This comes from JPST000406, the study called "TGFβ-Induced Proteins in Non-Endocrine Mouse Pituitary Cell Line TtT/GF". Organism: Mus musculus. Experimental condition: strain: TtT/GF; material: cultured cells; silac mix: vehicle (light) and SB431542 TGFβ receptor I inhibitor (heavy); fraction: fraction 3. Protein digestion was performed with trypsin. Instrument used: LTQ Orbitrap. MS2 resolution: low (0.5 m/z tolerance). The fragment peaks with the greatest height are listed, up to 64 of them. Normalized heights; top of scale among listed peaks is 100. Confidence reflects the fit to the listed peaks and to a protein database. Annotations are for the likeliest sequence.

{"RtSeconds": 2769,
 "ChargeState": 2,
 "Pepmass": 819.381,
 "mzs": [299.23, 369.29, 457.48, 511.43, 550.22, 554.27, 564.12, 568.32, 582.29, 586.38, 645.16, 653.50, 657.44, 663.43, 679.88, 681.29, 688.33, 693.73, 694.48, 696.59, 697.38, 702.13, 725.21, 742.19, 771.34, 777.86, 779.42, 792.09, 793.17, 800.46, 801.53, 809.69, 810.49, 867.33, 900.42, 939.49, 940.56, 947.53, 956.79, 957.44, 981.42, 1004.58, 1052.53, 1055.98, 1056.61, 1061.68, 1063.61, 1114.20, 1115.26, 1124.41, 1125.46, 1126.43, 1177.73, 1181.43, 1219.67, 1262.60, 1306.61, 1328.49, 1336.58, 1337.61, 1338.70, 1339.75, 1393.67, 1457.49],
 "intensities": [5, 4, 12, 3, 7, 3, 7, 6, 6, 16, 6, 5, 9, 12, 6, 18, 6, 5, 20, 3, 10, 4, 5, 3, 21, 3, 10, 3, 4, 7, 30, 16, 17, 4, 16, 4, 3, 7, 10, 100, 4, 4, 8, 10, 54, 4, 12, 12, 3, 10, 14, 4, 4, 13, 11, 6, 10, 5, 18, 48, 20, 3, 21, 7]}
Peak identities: a5 (554.27) | b5-H2O (564.12) | y4-H2O (568.32) | b5 (582.29) | y4 (586.38) | y5 (657.44) | b6-H2O (663.43) | b6 (681.29) | y12-H2O^2 (688.33) | y12^2 (697.38) | y6 (771.34) | precursor-H2O^2 (810.49) | b8 (867.33) | y7 (900.42) | y8-H2O (939.49) | y8 (957.44) | b9 (981.42) | b10 (1052.53) | y9 (1056.61) | b11 (1181.43) | y10 (1219.67) | y11 (1306.61) | b12 (1328.49) | y12 (1393.67) | b13 (1457.49)
Call: MISSYVGENAEFER(+6) [0.99]
Modified residues: a heavy SILAC label on R14
Theoretical neutral mass: 1636.7499 Da
Bonds covered: 12 of 13
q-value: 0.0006
Protein match: Succinyl-CoA:3-ketoacid coenzyme A transferase 1, mitochondrial (Oxct1, Q9D0K2)
Protein positions: 111-124
Organism: Mus musculus